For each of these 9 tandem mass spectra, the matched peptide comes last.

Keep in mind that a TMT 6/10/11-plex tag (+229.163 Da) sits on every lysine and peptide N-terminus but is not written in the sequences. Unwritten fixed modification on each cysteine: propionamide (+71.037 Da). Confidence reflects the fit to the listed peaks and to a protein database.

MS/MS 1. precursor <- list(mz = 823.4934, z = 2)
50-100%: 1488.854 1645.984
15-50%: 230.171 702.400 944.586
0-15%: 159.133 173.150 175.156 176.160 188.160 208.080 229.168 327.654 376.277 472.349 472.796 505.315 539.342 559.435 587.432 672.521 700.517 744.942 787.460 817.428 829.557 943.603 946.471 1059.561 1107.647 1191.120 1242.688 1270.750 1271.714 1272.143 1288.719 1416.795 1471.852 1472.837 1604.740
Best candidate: KLEDYYK
Conf.: firm, 99%
Not ruled out: nothing close
PTMs: only the fixed ones; Precursor mass error: +1.6 ppm; Stretches of unproven order: none
Fragment assignments: 1645.984 (parent); 230.171 (cleaved tag); 944.586 (b4); 702.400 (y3); 587.432 (b1); 376.277 (y1); 1059.561 (y6); 472.796 (b4++); 539.342 (y2); 829.557 (b3); 559.435 (a1); 946.471 (y5); 700.517 (b2); 1107.647 (b5); 672.521 (a2); 817.428 (y4)

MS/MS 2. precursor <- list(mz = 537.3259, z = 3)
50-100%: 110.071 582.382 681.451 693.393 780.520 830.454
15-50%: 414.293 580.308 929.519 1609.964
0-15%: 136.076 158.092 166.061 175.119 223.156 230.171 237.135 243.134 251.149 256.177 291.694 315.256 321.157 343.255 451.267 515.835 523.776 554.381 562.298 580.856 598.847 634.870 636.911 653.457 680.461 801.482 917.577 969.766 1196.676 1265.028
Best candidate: IAPAVVHIELYR
Conf.: firm, 99%
Not ruled out: nothing close
PTMs: only the fixed ones; Precursor mass error: +0.3 ppm; Stretches of unproven order: P3-A4, L10-Y11
Fragment assignments: 830.454 (y6); 110.071 (H immonium); 681.451 (b5); 693.393 (y5); 582.382 (b4); 780.520 (b6); 580.308 (y4); 1609.964 (parent); 414.293 (b2); 929.519 (y7); 917.577 (b7); 175.119 (y1); 653.457 (a5); 451.267 (y3); 223.156 (int HI-CO); 237.135 (int VH); 343.255 (b1); 251.149 (int HI); 230.171 (cleaved tag); 321.157 (y2-NH3); 136.076 (Y immonium); 515.835 (b8++); 315.256 (a1); 598.847 (y10++); 158.092 (y1-NH3); 1196.676 (y10); 243.134 (int IE); 562.298 (y4-H2O)

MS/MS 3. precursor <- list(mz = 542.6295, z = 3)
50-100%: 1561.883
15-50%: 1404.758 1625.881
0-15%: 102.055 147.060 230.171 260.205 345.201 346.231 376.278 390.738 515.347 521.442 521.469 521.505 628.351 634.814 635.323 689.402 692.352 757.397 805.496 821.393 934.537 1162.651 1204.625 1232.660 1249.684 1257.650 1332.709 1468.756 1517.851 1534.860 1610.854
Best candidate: M[+15.9949]SVEEVCRK
Conf.: good, 90%
Not ruled out: nothing close
PTMs: oxidation on M1; Precursor mass error: -1.0 ppm; Stretches of unproven order: V3-E4, V6-R8
Fragment assignments: 1625.881 (parent); 230.171 (cleaved tag); 689.402 (y3-NH3); 1162.651 (y7); 1249.684 (y8); 805.496 (y4); 757.397 (b5-CH4SO); 934.537 (y5); 376.278 (y1); 628.351 (b4-CH4SO); 821.393 (b5); 692.352 (b4); 102.055 (E immonium); 1232.660 (y8-NH3); 345.201 (y3-NH3++)

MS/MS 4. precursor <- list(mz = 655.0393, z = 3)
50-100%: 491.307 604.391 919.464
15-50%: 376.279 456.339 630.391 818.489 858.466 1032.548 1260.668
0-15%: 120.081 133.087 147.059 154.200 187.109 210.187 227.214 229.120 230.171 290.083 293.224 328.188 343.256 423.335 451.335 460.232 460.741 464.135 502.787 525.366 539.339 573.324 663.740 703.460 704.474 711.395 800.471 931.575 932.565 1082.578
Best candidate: LICCDILDVLDK
Conf.: firm, 99%
Not ruled out: nothing close
PTMs: only the fixed ones; Precursor mass error: +1.3 ppm; Stretches of unproven order: C4-D5
Fragment assignments: 919.464 (b5); 604.391 (y3); 491.307 (y2); 1032.548 (b6); 818.489 (y5); 630.391 (b3); 376.279 (y1); 456.339 (b2); 1260.668 (b8); 703.460 (y4); 931.575 (y6); 290.083 (int CD); 230.171 (cleaved tag); 229.120 (int DI); 343.256 (b1); 328.188 (int LDV); 800.471 (y5-H2O)

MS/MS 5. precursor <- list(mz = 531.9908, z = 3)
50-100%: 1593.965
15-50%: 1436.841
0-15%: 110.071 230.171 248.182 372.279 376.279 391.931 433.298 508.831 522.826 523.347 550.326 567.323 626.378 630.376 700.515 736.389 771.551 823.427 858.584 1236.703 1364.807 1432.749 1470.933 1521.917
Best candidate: KLASGECK
Conf.: good, 90%
Not ruled out: nothing close
PTMs: only the fixed ones; Precursor mass error: -1.4 ppm; Stretches of unproven order: K1-L2, G5-E6
Fragment assignments: 1593.965 (parent); 230.171 (cleaved tag); 771.551 (b3); 823.427 (y5); 522.826 (b6++); 550.326 (y2); 376.279 (y1); 736.389 (y4); 858.584 (b4); 700.515 (b2)

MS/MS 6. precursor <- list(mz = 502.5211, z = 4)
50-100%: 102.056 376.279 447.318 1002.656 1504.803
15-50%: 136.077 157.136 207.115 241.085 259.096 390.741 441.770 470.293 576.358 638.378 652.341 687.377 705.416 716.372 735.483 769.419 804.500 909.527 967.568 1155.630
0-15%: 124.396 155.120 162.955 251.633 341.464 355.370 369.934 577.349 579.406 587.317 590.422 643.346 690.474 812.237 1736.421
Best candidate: HLVGVCYTEEEAK
Conf.: firm, 99%
Not ruled out: nothing close
PTMs: only the fixed ones; Precursor mass error: +0.2 ppm; Stretches of unproven order: H1-V5, Y7-T8
Fragment assignments: 447.318 (y2); 376.279 (y1); 102.056 (E immonium); 576.358 (y3); 735.483 (b5); 716.372 (b10++); 136.077 (Y immonium); 1155.630 (b8-H2O); 909.527 (b6); 705.416 (y4); 687.377 (y4-H2O); 587.317 (b8++)

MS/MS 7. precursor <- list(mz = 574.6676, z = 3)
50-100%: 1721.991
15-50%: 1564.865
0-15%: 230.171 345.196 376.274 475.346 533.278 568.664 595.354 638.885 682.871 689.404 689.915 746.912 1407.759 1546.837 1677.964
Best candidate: DTSPEKTEK
Conf.: good, 90%
Not ruled out: nothing close
PTMs: only the fixed ones; Precursor mass error: -0.3 ppm; Stretches of unproven order: P4-E8
Fragment assignments: 1721.991 (parent); 230.171 (cleaved tag); 595.354 (y6++); 533.278 (b3); 689.404 (y8++); 376.274 (y1); 345.196 (b1); 638.885 (y7++); 568.664 (parent-H2O+++)

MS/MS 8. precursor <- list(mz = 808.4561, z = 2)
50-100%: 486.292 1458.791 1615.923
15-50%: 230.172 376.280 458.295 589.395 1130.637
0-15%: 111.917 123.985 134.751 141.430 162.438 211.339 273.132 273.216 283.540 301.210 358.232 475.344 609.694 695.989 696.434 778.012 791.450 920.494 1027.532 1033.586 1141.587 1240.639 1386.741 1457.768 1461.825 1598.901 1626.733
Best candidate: AGQPLESDNVK
Conf.: firm, 99%
Not ruled out: nothing close
PTMs: only the fixed ones; Precursor mass error: -0.4 ppm; Stretches of unproven order: S7-D8
Fragment assignments: 1615.923 (parent); 486.292 (b3); 1130.637 (y8); 230.172 (cleaved tag); 458.295 (a3); 376.280 (y1); 589.395 (y3); 791.450 (y5); 358.232 (b2); 301.210 (b1); 1027.532 (b8); 1141.587 (b9); 273.216 (a1); 920.494 (y6); 1240.639 (b10); 696.434 (b5); 1033.586 (y7); 475.344 (y2)

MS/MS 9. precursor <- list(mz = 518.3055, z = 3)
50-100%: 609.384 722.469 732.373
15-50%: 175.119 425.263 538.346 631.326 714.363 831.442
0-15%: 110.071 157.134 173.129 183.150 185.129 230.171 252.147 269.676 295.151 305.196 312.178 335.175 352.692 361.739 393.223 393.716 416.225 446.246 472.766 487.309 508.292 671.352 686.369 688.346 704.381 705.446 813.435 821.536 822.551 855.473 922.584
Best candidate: TDANTVLALIHR
Conf.: firm, 99%
Not ruled out: nothing close
PTMs: only the fixed ones; Precursor mass error: +0.7 ppm; Stretches of unproven order: T1-D2, A3-N4
Fragment assignments: 722.469 (y6); 732.373 (b5); 609.384 (y5); 631.326 (b4); 538.346 (y4); 714.363 (b5-H2O); 831.442 (b6); 425.263 (y3); 175.119 (y1); 157.134 (int LA-CO); 446.246 (b2); 312.178 (y2); 813.435 (b6-H2O); 704.381 (a5); 295.151 (y2-NH3); 821.536 (y7); 110.071 (H immonium); 705.446 (y6-NH3); 305.196 (y5++); 269.676 (y4++); 185.129 (int LA); 361.739 (y6++); 230.171 (cleaved tag); 922.584 (y8)

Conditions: In terms of species, the sample is from Mus musculus. Protein cleavage by trypsin. What were the spectra measured on? LTQ Orbitrap Velos. The software merged each recognised isotope cluster into one peak at charge 1.